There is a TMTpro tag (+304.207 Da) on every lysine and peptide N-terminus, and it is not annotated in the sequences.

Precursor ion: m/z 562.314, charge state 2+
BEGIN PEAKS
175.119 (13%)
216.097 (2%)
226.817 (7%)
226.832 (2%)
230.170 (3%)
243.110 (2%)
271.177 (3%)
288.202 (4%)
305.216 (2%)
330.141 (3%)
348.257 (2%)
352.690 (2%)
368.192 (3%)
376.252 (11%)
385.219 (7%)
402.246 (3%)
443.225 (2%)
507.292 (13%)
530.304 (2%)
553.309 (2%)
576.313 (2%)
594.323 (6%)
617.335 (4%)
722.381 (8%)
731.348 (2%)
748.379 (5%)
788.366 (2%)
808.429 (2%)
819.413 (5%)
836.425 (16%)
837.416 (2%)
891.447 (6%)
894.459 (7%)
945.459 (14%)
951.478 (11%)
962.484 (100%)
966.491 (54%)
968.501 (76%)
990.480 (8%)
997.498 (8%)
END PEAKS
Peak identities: 836.43 b5, 175.12 y1, 507.29 b2, 376.25 b1, 722.38 b4, 385.22 y3-NH3, 594.32 b3, 748.38 y6, 617.34 y5, 288.20 y2, 271.18 y2-NH3, 402.25 y3, 330.14 SQN internal, 530.30 y4, 576.31 b3-H2O, 305.22 tag ion, 808.43 a5, 348.26 a1, 553.31 p-H2O++, 443.23 SQNL internal, 731.35 y6-NH3
Possible identities:
* AMSQNLR (very strong)
Share of listed intensity explained: 27%; Bond coverage: 6 of 6; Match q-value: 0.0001; Measured neutral mass: 1122.613 Da; Order not fixed by the main ion series: none

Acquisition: The sample was digested using trypsin. The instrument was Orbitrap Fusion Lumos.